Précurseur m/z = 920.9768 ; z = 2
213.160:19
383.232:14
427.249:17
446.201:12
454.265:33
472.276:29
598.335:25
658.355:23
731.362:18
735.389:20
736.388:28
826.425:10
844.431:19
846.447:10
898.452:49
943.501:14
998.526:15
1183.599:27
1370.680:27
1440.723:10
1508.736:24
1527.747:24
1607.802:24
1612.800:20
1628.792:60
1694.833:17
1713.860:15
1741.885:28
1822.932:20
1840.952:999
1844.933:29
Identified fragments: y5 (598.335); y6 (735.389); y7 (898.452); y9 (1183.599); y11 (1440.723); y12 (1527.747); y13 (1628.792); y14 (1741.885); b2 (213.160); b5 (472.276); b6 (658.355); b7 (844.431); b8 (943.501); b12 (1508.736); b13 (1607.802); b14 (1694.833); b4-H2O (383.232); b5-H2O (454.265); b7-H2O (826.425); precursor (1840.952); int(TSAW) (446.201)
Plausible peptides:
- VITSAWWVYHHQVSK [high, 99%]
Modified residues: none
Formula: C88H125N23O21
Matched intensity: 88%
Bond coverage: 13 of 14
Source protein: Ribosome quality control complex subunit NEMF (Nemf, Q8CCP0)
Location: 606-620
Taxon: Mus musculus
Neutral mass: 1839.939 Da

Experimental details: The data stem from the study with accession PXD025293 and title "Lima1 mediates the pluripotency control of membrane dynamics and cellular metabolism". Sample organism: Mus musculus. Recorded for this sample: treatment: proximity-dependent biotinylation of Lima1 interactors; extract: anti-biotin antibody enrichment of biotinylated peptides. Proteins were subjected to digestion with trypsin. Mass spectrometer used: timsTOF Pro. Peaks come from MaxQuant's processed lists, in which most multiply charged fragments are given as 1+.